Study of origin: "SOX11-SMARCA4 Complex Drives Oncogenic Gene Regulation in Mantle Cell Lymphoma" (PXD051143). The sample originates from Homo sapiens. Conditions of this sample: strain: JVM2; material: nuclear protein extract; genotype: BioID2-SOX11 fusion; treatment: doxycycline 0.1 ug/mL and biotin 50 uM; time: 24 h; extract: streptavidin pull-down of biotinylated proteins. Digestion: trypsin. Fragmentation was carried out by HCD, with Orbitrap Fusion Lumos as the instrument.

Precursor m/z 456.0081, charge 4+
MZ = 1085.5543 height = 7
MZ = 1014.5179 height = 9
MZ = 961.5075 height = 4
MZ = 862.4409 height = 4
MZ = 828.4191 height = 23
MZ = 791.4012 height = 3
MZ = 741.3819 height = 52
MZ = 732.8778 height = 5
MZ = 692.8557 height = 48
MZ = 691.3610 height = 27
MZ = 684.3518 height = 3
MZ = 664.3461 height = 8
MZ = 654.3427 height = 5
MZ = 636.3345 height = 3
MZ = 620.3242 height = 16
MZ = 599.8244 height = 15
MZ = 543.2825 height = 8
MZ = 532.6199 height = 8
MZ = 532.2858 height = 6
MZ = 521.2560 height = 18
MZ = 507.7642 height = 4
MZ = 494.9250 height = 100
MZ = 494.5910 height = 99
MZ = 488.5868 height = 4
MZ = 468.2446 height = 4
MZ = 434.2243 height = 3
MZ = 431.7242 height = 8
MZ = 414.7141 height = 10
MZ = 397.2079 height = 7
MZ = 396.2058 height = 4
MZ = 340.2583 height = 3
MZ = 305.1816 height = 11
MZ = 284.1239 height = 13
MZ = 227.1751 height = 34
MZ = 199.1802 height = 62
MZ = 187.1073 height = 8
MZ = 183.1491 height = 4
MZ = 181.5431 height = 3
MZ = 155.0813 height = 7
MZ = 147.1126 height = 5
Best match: LLLPGELAK[+58.0055]HAVSEGTK [0.75] or anything else [0.25]
Neutral mass: 1820.003 Da
Explained peaks:
m/z 147.1126: y1
m/z 155.0813: internal PG
m/z 187.1073: internal VS
m/z 199.1802: a2
m/z 227.1751: b2
m/z 284.1239: internal PGE
m/z 305.1816: y3
m/z 340.2583: b3
m/z 397.2079: internal LPGE
m/z 414.7141: y8++
m/z 434.2243: y4
m/z 468.2446: internal PGELA
m/z 494.5910: y14+++
m/z 494.9250: y14+++ isotope
m/z 507.7642: y9++
m/z 521.2560: y5
m/z 532.2858: y15+++
m/z 532.6199: y15+++ isotope
m/z 543.2825: y10++
m/z 599.8244: y11++
m/z 620.3242: y6
m/z 654.3427: internal PGELAK[+58.0055]
m/z 664.3461: y12++
m/z 691.3610: y7
m/z 692.8557: y13++
m/z 741.3819: y14++
m/z 828.4191: y8
m/z 1014.5179: y9
m/z 1085.5543: y10